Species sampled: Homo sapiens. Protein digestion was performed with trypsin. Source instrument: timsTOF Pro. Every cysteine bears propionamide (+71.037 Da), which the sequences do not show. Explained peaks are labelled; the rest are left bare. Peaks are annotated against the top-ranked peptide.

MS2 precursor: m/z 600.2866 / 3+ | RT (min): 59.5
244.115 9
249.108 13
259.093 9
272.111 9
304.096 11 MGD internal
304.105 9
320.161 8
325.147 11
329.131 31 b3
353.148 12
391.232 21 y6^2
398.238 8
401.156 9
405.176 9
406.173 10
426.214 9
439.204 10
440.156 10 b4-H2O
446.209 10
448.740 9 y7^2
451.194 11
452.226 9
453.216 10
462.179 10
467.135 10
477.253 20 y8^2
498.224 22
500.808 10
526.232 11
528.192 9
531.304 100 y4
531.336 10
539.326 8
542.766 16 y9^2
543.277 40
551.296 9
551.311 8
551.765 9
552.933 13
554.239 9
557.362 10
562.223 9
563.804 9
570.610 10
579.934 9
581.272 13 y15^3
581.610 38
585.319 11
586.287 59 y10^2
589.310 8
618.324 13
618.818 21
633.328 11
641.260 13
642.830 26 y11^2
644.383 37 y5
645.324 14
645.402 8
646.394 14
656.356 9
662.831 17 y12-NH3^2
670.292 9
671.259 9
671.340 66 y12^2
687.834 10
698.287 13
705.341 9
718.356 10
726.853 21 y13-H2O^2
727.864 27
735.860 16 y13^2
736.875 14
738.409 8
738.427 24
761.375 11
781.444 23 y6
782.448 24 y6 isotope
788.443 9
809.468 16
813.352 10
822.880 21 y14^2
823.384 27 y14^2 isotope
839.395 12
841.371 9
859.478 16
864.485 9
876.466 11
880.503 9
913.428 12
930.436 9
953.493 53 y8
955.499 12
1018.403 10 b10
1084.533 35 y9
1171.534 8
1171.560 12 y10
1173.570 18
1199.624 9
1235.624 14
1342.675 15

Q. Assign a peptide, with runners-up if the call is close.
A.
- GPCEGISMGDHLWVAR | confident, 99%